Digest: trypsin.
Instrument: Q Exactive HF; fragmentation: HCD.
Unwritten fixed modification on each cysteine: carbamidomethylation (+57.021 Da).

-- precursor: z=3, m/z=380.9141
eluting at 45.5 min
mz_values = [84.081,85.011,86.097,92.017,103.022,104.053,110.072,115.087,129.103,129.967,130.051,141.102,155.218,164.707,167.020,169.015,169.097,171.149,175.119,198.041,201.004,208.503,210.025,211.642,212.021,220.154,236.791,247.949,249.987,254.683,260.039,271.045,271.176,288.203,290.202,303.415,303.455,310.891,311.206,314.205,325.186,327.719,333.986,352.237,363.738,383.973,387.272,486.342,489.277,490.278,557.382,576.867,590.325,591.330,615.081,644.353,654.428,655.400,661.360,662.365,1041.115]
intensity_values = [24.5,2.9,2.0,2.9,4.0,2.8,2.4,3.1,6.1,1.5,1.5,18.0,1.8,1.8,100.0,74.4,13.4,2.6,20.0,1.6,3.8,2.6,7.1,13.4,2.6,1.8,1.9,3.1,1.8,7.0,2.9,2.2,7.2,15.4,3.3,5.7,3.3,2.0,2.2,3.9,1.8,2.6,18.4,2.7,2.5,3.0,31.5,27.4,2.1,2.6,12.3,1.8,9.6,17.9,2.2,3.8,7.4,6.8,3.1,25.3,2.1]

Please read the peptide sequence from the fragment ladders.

Neutral mass 1139.720 Da (precursor m/z 380.9141, 3+).

y ladder (C-terminus first), start = water + proton (19.018):
y1 175.119: +156.101 = R
y2 288.203: +113.084 = L/I
y3 387.272: +99.069 = V
y4 486.342: +99.070 = V
y5 557.382: +71.040 = A
y6 654.428: +97.046 = P
From: last y ion; to: whole peptide (MH+); difference: 486.30 = a gap (residues unknown)

So far the sequence reads [486.30]PAVVLR, with masses in place of the unread parts. L = Leu or Ile.

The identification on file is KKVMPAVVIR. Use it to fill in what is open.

486.30 = KKVM (calculated 486.299)
The peptide's calculated mass is 1139.721 Da.

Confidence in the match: secure
Fragment annotation: 175.119 (y1), 288.203 (y2), 387.272 (y3), 486.342 (y4), 557.382 (y5), 654.428 (y6), 327.719 (y6^2), 129.103 (b2^2), 655.400 (b6), 271.176 (y2-17), 84.081 (imm K-17), 86.097 (imm L/I), 104.053 (imm M)